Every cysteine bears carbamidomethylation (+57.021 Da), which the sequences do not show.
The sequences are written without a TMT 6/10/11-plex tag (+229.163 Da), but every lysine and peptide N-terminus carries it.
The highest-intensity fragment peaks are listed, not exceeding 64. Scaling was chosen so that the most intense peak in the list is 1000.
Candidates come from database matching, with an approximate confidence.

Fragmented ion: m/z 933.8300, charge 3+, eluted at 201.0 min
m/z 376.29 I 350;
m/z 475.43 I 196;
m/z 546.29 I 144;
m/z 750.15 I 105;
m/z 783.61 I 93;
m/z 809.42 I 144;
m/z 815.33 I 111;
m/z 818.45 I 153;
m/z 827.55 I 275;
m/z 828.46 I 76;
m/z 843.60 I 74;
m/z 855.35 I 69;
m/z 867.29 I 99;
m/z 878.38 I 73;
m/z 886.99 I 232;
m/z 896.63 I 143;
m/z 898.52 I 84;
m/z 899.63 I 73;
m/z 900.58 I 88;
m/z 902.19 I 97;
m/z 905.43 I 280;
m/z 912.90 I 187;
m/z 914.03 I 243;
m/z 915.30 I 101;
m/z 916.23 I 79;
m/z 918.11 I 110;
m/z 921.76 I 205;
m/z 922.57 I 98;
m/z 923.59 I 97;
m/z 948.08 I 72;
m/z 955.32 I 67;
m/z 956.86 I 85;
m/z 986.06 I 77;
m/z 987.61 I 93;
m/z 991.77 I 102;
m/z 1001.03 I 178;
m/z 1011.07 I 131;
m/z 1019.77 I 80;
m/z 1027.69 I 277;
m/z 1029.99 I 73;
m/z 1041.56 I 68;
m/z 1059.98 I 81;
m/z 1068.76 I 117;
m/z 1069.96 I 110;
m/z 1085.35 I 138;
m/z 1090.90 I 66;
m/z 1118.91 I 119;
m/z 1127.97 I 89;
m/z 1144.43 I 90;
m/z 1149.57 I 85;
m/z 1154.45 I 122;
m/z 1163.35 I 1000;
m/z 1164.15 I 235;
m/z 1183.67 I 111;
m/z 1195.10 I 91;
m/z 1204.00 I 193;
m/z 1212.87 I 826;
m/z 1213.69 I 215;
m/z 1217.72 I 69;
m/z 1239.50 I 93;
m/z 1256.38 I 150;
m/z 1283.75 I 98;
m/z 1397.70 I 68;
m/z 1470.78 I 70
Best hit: ILGSGGLSIGQAGEFDYSGSQAVK, probability 0.99
Mods: only the fixed ones | Calculated monoisotopic mass: 2798.4856 Da | Error: -6.2 ppm | Share of listed intensity explained: 51% | Bond coverage: 11 of 23 | Protein match: Carbamoyl-phosphate synthase [ammonia], mitochondrial (Cps1, P07756) | Residues: 427-450
Identified fragments: 1163.35 (b22²⁺), 1212.87 (b23²⁺ or b11), 376.29 (y1), 905.43 (y7), 1027.69 (b9), 827.55 (b7), 886.99 (y15²⁺), 475.43 (y2), 818.45 (y6), 809.42 (b15²⁺ or b7-H2O), 546.29 (y3), 896.63 (b8-H2O), 1011.07 (b19-H2O²⁺), 1068.76 (y8), 1183.67 (y9), 991.77 (b18²⁺), 1283.75 (b12), 1144.43 (y21²⁺), 1127.97 (b21²⁺), 828.46 (b7+i), 948.08 (b17²⁺)

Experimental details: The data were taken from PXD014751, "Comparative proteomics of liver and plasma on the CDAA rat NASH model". Source species: Rattus norvegicus. Recorded for this sample: strain: Han Wistar (RjHan:WI); time: 12 weeks on diet; diet: CDAA and CSAA animals mixed in one TMT plex. Proteins were subjected to digestion with trypsin. Instrument: Orbitrap Fusion Lumos, CID. Fragments were measured at unit resolution, so match them within 0.5 m/z.